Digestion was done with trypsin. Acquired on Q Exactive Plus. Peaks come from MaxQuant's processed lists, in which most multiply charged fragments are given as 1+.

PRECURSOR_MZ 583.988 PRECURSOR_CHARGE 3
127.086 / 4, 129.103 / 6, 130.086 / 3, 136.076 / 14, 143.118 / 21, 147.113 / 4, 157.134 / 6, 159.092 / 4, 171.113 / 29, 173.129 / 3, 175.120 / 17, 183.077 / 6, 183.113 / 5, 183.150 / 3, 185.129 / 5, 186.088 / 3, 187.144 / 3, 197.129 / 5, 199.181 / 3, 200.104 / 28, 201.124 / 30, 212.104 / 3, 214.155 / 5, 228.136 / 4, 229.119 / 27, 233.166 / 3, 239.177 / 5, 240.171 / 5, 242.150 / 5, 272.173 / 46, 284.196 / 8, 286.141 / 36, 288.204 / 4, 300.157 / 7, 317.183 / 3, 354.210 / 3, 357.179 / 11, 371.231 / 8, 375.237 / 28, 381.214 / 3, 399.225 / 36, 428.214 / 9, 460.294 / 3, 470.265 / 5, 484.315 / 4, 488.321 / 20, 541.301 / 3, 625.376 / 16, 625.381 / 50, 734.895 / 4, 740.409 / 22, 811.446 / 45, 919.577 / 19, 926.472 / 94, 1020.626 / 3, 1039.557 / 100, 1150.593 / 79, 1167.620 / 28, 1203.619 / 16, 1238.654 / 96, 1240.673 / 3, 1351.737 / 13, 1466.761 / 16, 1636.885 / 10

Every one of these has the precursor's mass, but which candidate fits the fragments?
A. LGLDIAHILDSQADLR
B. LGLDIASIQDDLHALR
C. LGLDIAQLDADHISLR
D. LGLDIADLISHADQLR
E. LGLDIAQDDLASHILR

Answer: C
Matched b and y ions per candidate: 10 for A, 10 for B, 17 for C, 11 for D and 12 for E.

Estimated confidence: 99%
Matched peaks: 143.12 [a2], 157.13 [int IA-CO], 171.11 [b2], 173.13 [int IS-CO], 175.12 [y1], 183.11 [int IS-H2O], 185.13 [int IA], 200.10 [int AQ], 201.12 [int IS], 214.16 [int QL-CO], 229.12 [int LD], 242.15 [int QL], 284.20 [b3], 286.14 [int GLD], 288.20 [y2], 300.16 [int DIA], 357.18 [int QLD], 371.23 [a4], 375.24 [y3], 381.21 [b4-H2O], 399.23 [b4], 428.21 [int DIAQ], 488.32 [y4], 625.38 [y5], 740.41 [y6], 811.45 [y7], 926.47 [y8], 1039.56 [y9], 1150.59 [y10-NH3], 1167.62 [y10], 1238.65 [y11], 1351.74 [y12], 1466.76 [y13], 1636.89 [y15]